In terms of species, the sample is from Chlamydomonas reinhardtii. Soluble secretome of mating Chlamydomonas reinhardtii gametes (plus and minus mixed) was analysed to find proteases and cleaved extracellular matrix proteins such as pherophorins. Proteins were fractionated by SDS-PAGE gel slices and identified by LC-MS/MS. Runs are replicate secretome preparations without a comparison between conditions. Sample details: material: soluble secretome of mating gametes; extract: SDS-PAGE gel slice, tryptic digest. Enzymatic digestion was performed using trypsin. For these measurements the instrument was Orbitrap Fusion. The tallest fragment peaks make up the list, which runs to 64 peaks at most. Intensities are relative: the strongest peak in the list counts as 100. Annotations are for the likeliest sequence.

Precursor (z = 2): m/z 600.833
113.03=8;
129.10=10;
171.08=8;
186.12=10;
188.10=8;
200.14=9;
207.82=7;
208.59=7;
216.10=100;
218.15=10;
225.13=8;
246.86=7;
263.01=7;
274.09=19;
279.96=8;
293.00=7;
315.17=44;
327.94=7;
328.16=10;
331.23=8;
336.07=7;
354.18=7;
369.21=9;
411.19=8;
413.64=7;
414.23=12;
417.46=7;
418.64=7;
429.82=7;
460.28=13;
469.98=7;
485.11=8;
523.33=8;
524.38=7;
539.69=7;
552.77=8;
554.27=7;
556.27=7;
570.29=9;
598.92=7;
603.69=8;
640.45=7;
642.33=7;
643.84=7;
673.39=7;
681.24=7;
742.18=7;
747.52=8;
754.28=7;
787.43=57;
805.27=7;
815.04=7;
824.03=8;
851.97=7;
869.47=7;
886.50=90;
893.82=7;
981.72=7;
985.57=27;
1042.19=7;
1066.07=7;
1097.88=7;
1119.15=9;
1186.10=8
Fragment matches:
  218.15 y2 +AK
  331.23 y3 +I
  460.28 y4 +E
  673.39 y6 +NV
  787.43 y7 +N
  886.50 y8 +V
  985.57 y9 +V
  216.10 b2 +TN
  315.17 b3 +V
  414.23 b4 +V
  642.33 b6 +NN
  129.10 y1-H2O
  200.14 y2-H2O
  869.47 y8-NH3
  188.10 a2
  328.16 int(VNN)
Assignment: TNVVNNVEIAK
Chance of being right: 99%
Monoisotopic mass: 1199.6510 Da
Explained intensity: 53%
Cleavages seen: 8 of 10
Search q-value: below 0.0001
Organism: Chlamydomonas reinhardtii
Observed mass: 1199.651 Da
Order not fixed by the main ion series: T1-N2, A10-K11